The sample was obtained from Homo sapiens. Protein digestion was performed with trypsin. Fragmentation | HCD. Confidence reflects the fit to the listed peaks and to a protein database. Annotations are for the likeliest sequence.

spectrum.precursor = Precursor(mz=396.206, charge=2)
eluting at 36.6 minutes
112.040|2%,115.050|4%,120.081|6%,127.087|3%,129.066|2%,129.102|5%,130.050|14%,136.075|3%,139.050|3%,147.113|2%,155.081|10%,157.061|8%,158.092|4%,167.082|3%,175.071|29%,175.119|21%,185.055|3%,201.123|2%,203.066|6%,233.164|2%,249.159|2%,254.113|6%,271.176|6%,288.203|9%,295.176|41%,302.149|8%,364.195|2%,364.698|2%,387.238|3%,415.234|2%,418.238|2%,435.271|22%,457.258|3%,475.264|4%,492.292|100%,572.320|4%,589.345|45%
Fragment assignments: 175.119 (y1 +R), 288.203 (y2 +L), 435.271 (y3 +F), 492.292 (y4 +G), 589.345 (y5 +P), 295.176 (y5^2), 203.066 (b2 +DS), 158.092 (y1-NH3), 271.176 (y2-NH3), 475.264 (y4-NH3), 572.320 (y5-NH3), 185.055 (b2-H2O), 175.071 (a2), 127.087 (PG-CO internal), 155.081 (PG internal), 302.149 (PGF internal), 415.234 (PGFL internal), 120.081 (imm F)
Shortlist:
#1 DSPGFLR [99%]
Modified residues: none | Molecular formula: C35H54N10O11 | Calculated monoisotopic mass: 790.3974 Da | Matched intensity: 82% | Observed mass: 790.397 Da | Order not fixed by the main ion series: D1-S2